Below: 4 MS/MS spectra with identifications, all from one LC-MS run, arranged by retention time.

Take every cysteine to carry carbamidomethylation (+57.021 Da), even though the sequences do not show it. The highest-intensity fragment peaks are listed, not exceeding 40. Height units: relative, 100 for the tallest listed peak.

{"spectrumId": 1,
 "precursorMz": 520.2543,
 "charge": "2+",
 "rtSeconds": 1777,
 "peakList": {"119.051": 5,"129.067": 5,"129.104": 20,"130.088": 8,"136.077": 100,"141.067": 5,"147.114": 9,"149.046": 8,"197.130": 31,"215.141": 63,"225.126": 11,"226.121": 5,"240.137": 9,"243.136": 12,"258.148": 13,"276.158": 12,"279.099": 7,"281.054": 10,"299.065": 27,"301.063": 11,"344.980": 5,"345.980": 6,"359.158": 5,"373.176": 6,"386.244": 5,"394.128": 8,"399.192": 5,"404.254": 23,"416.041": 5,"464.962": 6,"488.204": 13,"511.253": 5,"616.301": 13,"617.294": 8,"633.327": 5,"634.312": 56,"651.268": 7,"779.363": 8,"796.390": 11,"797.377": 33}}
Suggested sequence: ELYN(deam)DKEK
Confidence: 99%
PTMs: deamidation on N4
Error: +6.8 ppm
Protein match: Ubiquitin thioesterase otulin (OTULIN, Q96BN8)
Fragment assignments:
y1-H2O	129.10
y1-NH3	130.09
Imm-Y	136.08
y1	147.11
a2	215.14
b2-H2O	225.13
b2	243.14
y2-H2O	258.15
y2	276.16
int. YN(deam)	279.10
int. N(deam)DK	359.16
int. DKE	373.18
y3-H2O	386.24
int. YN(deam)D	394.13
y6++	399.19
y3	404.25
int. N(deam)DKE	488.20
precursor-H2O++	511.25
y5-H2O	616.30
y5	634.31
y6-H2O	779.36
y6	797.38

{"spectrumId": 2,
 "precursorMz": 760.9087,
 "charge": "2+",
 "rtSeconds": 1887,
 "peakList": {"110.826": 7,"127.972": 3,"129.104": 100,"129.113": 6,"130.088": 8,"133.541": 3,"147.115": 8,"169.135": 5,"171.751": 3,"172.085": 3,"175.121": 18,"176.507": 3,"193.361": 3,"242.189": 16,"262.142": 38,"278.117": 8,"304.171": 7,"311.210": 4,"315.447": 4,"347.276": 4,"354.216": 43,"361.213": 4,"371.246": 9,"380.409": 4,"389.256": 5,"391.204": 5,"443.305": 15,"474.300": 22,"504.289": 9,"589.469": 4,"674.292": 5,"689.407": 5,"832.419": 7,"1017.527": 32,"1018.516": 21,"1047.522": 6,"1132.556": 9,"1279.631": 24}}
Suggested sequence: LKFDGKNEDLVDK
Confidence: 99%
PTMs: none
Error: +9.6 ppm
Protein match: Ubiquitin thioesterase otulin (OTULIN, Q96BN8)
Fragment assignments:
y1-H2O	129.10
y1-NH3	130.09
y1	147.12
b2	242.19
y2	262.14
y3	361.21
b3-H2O	371.25
b3	389.26
int. KFD	391.20
y4	474.30
b4	504.29
b6	689.41
y7	832.42
y9	1017.53
b9	1047.52
y10	1132.56
y11	1279.63

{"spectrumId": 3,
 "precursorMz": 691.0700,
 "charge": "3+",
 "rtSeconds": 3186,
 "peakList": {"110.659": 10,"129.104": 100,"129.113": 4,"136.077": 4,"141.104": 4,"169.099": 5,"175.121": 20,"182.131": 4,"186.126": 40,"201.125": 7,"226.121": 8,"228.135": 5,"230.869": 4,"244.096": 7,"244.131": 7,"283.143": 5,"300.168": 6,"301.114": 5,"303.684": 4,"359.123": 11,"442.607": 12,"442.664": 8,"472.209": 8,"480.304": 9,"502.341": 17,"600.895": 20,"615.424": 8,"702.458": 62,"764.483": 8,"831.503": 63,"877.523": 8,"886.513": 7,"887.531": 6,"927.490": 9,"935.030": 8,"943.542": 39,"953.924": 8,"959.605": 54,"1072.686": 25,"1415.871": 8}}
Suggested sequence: GKNEDLVDKIKESLTLLR
Confidence: 99%
PTMs: none
Error: +9.5 ppm
Protein match: Ubiquitin thioesterase otulin (OTULIN, Q96BN8)
Fragment assignments:
b2-NH3	169.10
y1	175.12
b2	186.13
int. SL	201.13
int. NE	244.10
int. DK	244.13
b3-NH3	283.14
b3	300.17
int. NED	359.12
int. NEDL	472.21
y8++	480.30
y4	502.34
y10++	600.90
y5	615.42
y6	702.46
y13++	764.48
y7	831.50
y15-H2O++	877.52
y15++	886.51
y16-NH3++	935.03
y16++	943.54
y8	959.61
y9	1072.69

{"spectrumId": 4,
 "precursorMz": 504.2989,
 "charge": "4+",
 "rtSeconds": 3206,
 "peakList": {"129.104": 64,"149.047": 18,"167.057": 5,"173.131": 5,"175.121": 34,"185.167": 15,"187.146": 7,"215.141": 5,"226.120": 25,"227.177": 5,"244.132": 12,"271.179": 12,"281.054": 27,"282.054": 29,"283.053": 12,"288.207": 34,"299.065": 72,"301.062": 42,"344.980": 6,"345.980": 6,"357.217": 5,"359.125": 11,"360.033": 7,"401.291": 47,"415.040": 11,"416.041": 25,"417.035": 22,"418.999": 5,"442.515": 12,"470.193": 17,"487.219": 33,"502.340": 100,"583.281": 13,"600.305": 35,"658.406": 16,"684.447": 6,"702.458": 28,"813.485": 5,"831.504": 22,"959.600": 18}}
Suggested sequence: KNEDLVDKIKESLTLLR
Confidence: 99%
PTMs: none
Error: +9.7 ppm
Protein match: Ubiquitin thioesterase otulin (OTULIN, Q96BN8)
Fragment assignments:
y1	175.12
int. LT-CO	187.15
int. LT	215.14
b2-NH3	226.12
int. LL	227.18
int. DK	244.13
y2-NH3	271.18
y2	288.21
int. DKI	357.22
int. NED	359.13
y3	401.29
b4-NH3	470.19
b4	487.22
y4	502.34
b5-NH3	583.28
b5	600.31
y11++	658.41
y6-H2O	684.45
y6	702.46
y7-H2O	813.49
y7	831.50
y8	959.60

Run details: Organism(s): Homo sapiens. Peptide fragmentation: HCD.